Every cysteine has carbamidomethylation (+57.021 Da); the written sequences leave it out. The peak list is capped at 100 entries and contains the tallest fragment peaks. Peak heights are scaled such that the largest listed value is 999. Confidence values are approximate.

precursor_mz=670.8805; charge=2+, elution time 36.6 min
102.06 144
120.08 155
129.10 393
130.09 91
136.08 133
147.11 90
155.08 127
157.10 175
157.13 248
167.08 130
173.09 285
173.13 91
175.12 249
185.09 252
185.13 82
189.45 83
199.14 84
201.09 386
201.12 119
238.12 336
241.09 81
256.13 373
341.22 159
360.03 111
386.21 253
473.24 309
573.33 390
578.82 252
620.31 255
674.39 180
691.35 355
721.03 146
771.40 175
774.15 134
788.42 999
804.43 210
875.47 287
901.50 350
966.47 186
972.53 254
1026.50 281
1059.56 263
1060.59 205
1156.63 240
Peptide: AIPSAINTPTTVR
Certainty: 99%
Formula: C58H101N17O19; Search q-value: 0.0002; Organism: Candida albicans; Observed mass: 1339.746 Da
Peak annotations: 788.42: y(7) | 573.33: y(5) | 256.13: int(PSA) | 901.50: y(8) | 238.12: int(PSA-H2O) | 1059.56: y(10) | 972.53: y(9) | 578.82: y(11) 2+ | 175.12: y(1) | 157.13: a(2) | 1156.63: y(11) | 674.39: y(6) | 771.40: y(7)-NH3 | 185.13: b(2)

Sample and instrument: The sample derives from Candida albicans. The sample was digested using trypsin. Spectra were acquired on Q Exactive.